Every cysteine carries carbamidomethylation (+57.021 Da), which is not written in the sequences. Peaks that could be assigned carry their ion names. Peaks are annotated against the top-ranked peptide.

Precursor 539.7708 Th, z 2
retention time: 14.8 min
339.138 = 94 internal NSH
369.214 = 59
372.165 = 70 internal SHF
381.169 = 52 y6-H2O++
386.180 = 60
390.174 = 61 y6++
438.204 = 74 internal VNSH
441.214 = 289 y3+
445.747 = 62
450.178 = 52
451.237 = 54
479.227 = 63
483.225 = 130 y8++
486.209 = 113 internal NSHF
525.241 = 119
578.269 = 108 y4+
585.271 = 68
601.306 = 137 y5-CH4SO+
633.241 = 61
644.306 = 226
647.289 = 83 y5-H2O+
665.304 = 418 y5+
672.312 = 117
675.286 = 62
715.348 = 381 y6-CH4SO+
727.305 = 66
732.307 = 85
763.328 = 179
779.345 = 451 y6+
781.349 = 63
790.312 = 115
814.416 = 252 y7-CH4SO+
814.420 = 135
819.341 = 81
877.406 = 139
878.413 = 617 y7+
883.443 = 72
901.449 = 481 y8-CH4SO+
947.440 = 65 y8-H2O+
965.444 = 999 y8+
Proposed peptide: LSVNSHFM(ox)K - very strong
Modified residues: oxidation on M8
Calculated mass: 1077.5277 Da
Bonds covered: 6 of 8
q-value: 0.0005
Source protein: Acyl carrier protein, mitochondrial (NDUFAB1, P52505)
Taxon: Bos taurus
Residues whose order the peaks leave open: F7-K9

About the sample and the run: The biological source of the sample is Bos taurus. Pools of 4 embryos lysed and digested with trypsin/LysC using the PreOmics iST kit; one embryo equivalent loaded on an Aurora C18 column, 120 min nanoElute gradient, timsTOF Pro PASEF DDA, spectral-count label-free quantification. Proteins were cut into peptides with trypsin. These spectra were measured on timsTOF.